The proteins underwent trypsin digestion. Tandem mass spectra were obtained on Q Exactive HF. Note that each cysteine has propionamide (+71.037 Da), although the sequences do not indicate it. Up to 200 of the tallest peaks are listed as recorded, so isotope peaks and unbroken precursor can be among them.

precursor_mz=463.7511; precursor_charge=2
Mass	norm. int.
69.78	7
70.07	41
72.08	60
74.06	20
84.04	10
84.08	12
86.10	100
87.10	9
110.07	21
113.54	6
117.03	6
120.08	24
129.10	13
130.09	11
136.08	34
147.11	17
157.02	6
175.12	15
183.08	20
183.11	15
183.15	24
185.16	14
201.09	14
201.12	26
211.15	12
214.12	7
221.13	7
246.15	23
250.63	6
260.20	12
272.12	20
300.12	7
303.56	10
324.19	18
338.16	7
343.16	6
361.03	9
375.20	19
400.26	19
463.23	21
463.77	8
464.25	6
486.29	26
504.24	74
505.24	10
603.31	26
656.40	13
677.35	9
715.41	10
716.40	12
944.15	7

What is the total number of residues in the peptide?
It has 8 residues.

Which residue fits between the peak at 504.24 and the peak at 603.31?
A difference of 99.07 is observed; it matches valine (V), residue mass 99.07.

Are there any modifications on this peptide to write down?
Yes, the peptide bears cyclisation to pyroglutamate on the N-terminus.

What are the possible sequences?
(pyro)-QVLVEEAR
Chance of being right: 99%
Also possible: none

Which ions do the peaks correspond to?
86.10,immonium L/I
504.24,y4
72.08,immonium V
603.31,y5
246.15,y2
183.08,int. EA-H2O
375.20,y3
324.19,b3
175.12,y1
183.11,a2
201.09,int. EA
505.24,y4 isotope
84.04,a1
87.10,immonium L/I isotope

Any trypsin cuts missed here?
None present.

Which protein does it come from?
small monomeric GTPase (RALB, F6PWS3), residues 351 to 358.